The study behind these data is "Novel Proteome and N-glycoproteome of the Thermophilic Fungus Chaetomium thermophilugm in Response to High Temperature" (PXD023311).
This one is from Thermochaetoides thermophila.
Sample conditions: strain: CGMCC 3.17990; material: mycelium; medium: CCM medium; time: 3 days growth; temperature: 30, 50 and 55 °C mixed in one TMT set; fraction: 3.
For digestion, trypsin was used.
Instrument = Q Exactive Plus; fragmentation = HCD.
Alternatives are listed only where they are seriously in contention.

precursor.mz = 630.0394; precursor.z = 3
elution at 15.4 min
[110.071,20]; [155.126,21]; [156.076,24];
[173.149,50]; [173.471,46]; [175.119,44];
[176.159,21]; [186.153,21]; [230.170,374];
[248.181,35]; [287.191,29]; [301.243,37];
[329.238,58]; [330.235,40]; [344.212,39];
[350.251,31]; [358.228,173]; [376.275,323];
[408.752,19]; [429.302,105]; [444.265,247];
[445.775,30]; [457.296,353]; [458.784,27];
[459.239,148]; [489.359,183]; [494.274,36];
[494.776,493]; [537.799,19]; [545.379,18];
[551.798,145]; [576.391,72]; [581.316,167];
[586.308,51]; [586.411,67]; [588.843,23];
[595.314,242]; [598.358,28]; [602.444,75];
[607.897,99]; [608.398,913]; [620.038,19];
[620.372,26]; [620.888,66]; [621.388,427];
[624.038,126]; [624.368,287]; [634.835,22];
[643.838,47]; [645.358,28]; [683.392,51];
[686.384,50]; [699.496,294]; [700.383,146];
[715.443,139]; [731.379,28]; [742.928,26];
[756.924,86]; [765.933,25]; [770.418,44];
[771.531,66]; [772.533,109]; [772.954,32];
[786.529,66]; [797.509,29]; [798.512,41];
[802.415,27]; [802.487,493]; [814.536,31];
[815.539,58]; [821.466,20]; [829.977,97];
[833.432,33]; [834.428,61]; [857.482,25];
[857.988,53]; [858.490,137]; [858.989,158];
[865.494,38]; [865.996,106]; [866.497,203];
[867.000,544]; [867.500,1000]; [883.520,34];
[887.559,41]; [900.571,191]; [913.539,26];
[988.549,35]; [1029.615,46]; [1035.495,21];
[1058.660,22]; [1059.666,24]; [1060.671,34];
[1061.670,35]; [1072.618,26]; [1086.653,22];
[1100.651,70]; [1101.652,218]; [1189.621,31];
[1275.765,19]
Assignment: [TMT6plex]-NDK[TMT6plex]GDNSPLLK[TMT6plex]
Assignment confidence: 99%
Competing matches: none close
Mods: a TMT 6/10/11-plex tag on the N-terminus, a TMT 6/10/11-plex tag on K3 and a TMT 6/10/11-plex tag on K11; Molecular formula: C74[13C]12H145N18[15N]3O25; Monoisotopic mass: 1887.1034 Da; Error: -3.7 ppm; Intensity explained: 33%; Source protein: chitinase (CTHT_0012900, G0S1A4); Protein's organism: Chaetomium thermophilum; Precursor neutral mass: 1887.096 Da; Residues whose order the peaks leave open: G4-D5
Ion assignments: 376.275 = y_1, 489.359 = y_2, 602.444 = y_3, 699.496 = y_4, 350.251 = y_4^2, 786.529 = y_5, 900.571 = y_6, 1072.618 = y_8, 715.443 = y_9^2, 772.954 = y_10^2, 344.212 = b_1, 459.239 = b_2, 408.752 = b_3^2, 988.549 = b_5, 494.776 = b_5^2, 551.798 = b_6^2, 1189.621 = b_7, 595.314 = b_7^2, 643.838 = b_8^2, 700.383 = b_9^2, 756.924 = b_10^2, 586.308 = b_7-H2O^2, 634.835 = b_8-H2O^2, 624.038 = p-H2O^3, 624.368 = p-NH3^3, 230.170 = whole tag
Probably co-isolated: [TMT6plex]-GAVPESIK[TMT6plex] (2+, m/z 629.89): 358.228 = b_2, 457.296 = b_3, 576.391 = y_3, 683.392 = b_5, 770.418 = b_6, 802.487 = y_5